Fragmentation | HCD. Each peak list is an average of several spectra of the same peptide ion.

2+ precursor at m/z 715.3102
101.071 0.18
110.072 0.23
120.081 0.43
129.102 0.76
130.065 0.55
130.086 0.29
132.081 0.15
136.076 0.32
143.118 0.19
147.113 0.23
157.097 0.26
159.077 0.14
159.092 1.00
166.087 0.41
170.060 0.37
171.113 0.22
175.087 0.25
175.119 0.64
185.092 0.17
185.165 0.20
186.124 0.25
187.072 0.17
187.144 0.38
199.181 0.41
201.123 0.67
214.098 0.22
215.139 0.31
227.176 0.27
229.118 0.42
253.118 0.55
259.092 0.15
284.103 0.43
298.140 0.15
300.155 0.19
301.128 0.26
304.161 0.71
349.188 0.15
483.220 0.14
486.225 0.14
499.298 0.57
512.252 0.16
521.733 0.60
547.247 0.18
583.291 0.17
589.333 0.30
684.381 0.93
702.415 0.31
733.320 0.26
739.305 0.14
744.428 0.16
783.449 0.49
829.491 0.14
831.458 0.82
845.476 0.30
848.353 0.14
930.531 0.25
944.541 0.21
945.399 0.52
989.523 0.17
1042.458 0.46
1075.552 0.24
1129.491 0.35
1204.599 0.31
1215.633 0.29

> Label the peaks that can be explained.
175.119 → y1 +R
304.161 → y2 +E
547.247 → y5 +AGD
733.320 → y6 +W
848.353 → y7 +D
945.399 → y8 +P
1042.458 → y9 +P
521.733 → y9++
1129.491 → y10 +S
301.128 → b2 +WN
284.103 → b2-NH3
159.092 → imm. W

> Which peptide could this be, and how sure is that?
{"WNSPPDWAGDER": "confident, 99%"}

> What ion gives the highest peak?
mz=159.092; ion=imm. W; description=the immonium ion of tryptophan